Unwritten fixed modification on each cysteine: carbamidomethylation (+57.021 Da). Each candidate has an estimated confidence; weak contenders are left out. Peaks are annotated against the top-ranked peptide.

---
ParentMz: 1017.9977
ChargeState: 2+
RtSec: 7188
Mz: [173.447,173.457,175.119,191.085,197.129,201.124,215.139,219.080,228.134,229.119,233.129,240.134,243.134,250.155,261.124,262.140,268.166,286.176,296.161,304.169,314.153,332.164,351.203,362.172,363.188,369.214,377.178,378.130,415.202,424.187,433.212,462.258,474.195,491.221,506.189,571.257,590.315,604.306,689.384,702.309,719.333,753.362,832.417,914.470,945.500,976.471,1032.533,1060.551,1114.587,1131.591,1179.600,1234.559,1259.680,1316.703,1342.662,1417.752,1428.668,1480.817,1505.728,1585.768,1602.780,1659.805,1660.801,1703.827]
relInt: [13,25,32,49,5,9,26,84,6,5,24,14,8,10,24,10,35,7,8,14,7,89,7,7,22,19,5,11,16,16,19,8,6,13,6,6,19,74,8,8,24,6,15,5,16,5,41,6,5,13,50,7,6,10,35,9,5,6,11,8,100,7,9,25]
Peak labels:
- y1 +R, 175.119
- y3 +SD, 377.178
- y4 +N, 491.221
- y5 +L, 604.306
- y6 +D, 719.333
- y7 +I, 832.417
- y8 +L, 945.500
- y9 +S, 1032.533
- y10 +F, 1179.600
- y11 +Y, 1342.662
- y12 +Y, 1505.728
- y12^2, 753.362
- y13 +P, 1602.780
- y14 +T, 1703.827
- b2 +M[+15.9949]A, 219.080
- b3 +I, 332.164
- b4 +T, 433.212
- y4-17, 474.195
- y6-17, 702.309
- y13-17, 1585.768
- b3-64, 268.166
- b3-18, 314.153
- b4-64, 369.214
- b4-18, 415.202
- a2, 191.085
- a3, 304.169
- int. IT-18, 197.129
- int. SL, 201.124
- int. IT, 215.139
- int. LN, 228.134
- int. ID, 229.119
- int. PY-28, 233.129
- int. PY, 261.124
- int. AIT, 286.176
- int. TPY, 362.172
- int. PYY, 424.187
- int. PYYF, 571.257
Hits:
- M[+15.9949]AITPYYFSLIDLNSDR (confident, 99%)
Formula: C92H139N21O29S
Explained intensity: 78%
Bonds covered: 14 of 16
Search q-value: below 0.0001
Source protein: L-lysine 2,3-aminomutase (kamA, Q8RHX4)
Location: 59-75
Species: Fusobacterium nucleatum
Observed mass: 2033.981 Da
Order not shown by the fragments: M1-A2, S15-D16
Probably co-isolated: GAFDDLTGKAEELVGAVTDK, 2+, precursor 1018.51. Ions: y2 262.140, y3 363.188, y4 462.258, b5 506.189, y6 590.315, y7 689.384, b10 976.471, y10 1060.551, y11 1131.591, b12 1234.559, y12 1259.680, y13 1316.703, y14 1417.752

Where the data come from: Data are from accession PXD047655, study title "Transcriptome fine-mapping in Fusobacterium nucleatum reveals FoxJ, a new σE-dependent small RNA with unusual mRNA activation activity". Taxonomy: Fusobacterium nucleatum subsp. nucleatum ATCC 23726. Sample conditions: strain: ATCC 23726; material: cells; genome: NZ_CP028109.1. Proteolysis was carried out with trypsin. Mass spectrometer: Orbitrap Fusion. Fragmentation method: HCD.